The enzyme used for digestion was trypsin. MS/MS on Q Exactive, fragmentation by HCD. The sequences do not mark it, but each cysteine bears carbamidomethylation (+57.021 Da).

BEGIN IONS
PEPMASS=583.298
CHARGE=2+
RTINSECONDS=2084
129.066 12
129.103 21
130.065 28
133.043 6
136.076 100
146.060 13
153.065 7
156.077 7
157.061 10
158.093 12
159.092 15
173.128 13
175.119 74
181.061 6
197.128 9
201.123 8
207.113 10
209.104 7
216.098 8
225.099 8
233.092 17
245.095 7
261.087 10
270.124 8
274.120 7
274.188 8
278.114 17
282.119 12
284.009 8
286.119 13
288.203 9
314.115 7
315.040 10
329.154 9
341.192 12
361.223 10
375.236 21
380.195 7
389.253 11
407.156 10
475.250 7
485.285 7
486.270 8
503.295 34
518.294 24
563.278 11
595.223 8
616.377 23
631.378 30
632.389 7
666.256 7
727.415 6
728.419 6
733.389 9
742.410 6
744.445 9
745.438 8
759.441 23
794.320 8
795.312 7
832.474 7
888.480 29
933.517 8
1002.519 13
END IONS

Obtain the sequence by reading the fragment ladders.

Precursor m/z 583.298 at 2+ works out to 1164.581 Da neutral mass.

y series (read from the C-terminus; start 19.018, water plus a proton):
y1 175.119: +156.101 = R
y2 288.203: +113.084 = L/I
y3 389.253: +101.050 = T
y4 518.294: +129.041 = E
y5 631.378: +113.084 = L/I
y6 759.441: +128.063 = Q
y7 888.480: +129.039 = E
y8 1002.519: +114.039 = N
End of the y ladder to MH+: 163.07 = Y

b series (read from the N-terminus; start 1.007, a proton):
b2 278.114: +277.107 = a gap consistent with N + Y
b3 407.156: +129.042 = E

The spectrum matches YNEQIETLR, whose calculated mass is 1164.578 Da. The mass differences alone cannot distinguish L from I.

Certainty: 99%
Identified fragments: immonium Y at 136.08, y1-NH3 at 158.09, y1 at 175.12, b2-NH3 at 261.09, b2 at 278.11, y2 at 288.20, y3 at 389.25, b3 at 407.16, y4 at 518.29, y5 at 631.38, y6-NH3 at 742.41, y6 at 759.44, y7 at 888.48, y8 at 1002.52